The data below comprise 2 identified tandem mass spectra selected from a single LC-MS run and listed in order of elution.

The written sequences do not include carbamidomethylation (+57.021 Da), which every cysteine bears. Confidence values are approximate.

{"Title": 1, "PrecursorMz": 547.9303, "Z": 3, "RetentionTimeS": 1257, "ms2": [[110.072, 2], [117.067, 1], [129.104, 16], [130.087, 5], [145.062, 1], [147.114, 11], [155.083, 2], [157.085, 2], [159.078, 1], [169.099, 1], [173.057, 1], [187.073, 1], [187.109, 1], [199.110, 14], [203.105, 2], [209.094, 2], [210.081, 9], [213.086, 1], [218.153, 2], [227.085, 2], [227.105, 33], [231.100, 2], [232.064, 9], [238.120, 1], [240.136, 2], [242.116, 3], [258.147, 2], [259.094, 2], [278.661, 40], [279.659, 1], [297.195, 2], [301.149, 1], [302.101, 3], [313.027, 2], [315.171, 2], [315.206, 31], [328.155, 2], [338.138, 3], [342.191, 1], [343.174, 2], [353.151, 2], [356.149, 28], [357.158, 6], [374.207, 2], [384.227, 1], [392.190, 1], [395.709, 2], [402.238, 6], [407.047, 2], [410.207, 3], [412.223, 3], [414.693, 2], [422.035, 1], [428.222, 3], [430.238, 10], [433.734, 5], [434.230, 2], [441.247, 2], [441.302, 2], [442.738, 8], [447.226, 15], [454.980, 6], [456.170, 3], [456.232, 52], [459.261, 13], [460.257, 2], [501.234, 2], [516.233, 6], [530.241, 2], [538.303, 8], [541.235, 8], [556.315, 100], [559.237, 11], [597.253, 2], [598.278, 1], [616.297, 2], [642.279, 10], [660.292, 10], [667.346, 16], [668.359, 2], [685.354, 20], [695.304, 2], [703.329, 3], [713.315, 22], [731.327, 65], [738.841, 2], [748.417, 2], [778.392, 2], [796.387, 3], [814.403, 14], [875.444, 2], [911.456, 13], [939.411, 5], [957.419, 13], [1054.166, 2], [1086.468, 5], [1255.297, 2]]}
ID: DGEKETAPEEPGSPAK
Certainty: very high
Matched peaks: 147.114 -> y1, 218.153 -> y2, 315.206 -> y3, 402.238 -> y4, 459.261 -> y5, 556.315 -> y6, 278.661 -> y6++, 685.354 -> y7, 814.403 -> y8, 911.456 -> y9, 456.232 -> y9++, 173.057 -> b2, 302.101 -> b3, 559.237 -> b5, 660.292 -> b6, 731.327 -> b7, 414.693 -> b8++, 957.419 -> b9, 1086.468 -> b10, 129.104 -> y1-H2O, 130.087 -> y1-NH3, 297.195 -> y3-H2O, 384.227 -> y4-H2O, 441.247 -> y5-H2O, 538.303 -> y6-H2O, 667.346 -> y7-H2O, 796.387 -> y8-H2O, 447.226 -> y9-H2O++, 598.278 -> y12-NH3++, 541.235 -> b5-H2O, 642.279 -> b6-H2O, 713.315 -> b7-H2O, 357.158 -> b7-H2O++, 939.411 -> b9-H2O, 145.062 -> a2, 703.329 -> a7, 155.083 -> internal-PG, 159.078 -> internal-GE-CO, 169.099 -> internal-AP, 187.073 -> internal-GE, 199.110 -> internal-PE-CO, 203.105 -> internal-ET-CO, 209.094 -> internal-PE-H2O, 227.105 -> internal-PE, 231.100 -> internal-ET, 240.136 -> internal-EK-H2O, 242.116 -> internal-PGS, 258.147 -> internal-EK, 259.094 -> internal-EE, 315.171 -> internal-GEK, 338.138 -> internal-PEE-H2O, 356.149 -> internal-PEE, 410.207 -> internal-PGSPA

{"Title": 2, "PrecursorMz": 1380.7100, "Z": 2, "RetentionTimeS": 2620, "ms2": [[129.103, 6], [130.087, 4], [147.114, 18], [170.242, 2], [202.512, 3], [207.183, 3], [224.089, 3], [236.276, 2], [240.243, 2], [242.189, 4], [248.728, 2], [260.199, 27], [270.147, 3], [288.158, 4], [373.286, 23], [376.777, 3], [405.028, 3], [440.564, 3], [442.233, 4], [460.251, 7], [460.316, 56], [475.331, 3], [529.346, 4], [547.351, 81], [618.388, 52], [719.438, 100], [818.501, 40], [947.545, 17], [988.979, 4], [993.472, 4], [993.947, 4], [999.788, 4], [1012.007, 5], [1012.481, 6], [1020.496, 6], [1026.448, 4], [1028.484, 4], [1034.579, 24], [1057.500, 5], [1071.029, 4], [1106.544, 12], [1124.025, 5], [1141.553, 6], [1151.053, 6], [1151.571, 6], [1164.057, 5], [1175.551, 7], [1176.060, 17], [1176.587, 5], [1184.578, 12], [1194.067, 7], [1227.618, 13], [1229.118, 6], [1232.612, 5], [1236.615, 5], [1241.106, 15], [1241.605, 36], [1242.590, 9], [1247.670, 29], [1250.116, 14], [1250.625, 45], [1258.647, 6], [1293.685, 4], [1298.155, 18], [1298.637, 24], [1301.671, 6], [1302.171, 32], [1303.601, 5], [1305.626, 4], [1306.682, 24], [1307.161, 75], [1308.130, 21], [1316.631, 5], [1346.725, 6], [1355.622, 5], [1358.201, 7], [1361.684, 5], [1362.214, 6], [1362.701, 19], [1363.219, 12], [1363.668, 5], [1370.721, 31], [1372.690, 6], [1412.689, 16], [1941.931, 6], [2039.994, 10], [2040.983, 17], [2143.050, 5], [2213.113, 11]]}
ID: KEQDHFLISPKGVSCSEVTASSLIK
Certainty: high
Matched peaks: 147.114 -> y1, 260.199 -> y2, 373.286 -> y3, 460.316 -> y4, 547.351 -> y5, 618.388 -> y6, 719.438 -> y7, 818.501 -> y8, 947.545 -> y9, 1034.579 -> y10, 2143.050 -> b19, 1151.053 -> b21++, 129.103 -> y1-H2O, 130.087 -> y1-NH3, 242.189 -> y2-H2O, 529.346 -> y5-H2O, 1176.587 -> y11-H2O, 1363.668 -> y13-NH3, 1306.682 -> b11-NH3, 1362.701 -> b12-H2O, 270.147 -> internal-SSL-H2O, 288.158 -> internal-SSL

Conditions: This one is from Homo sapiens. The experiment used HCD for fragmentation.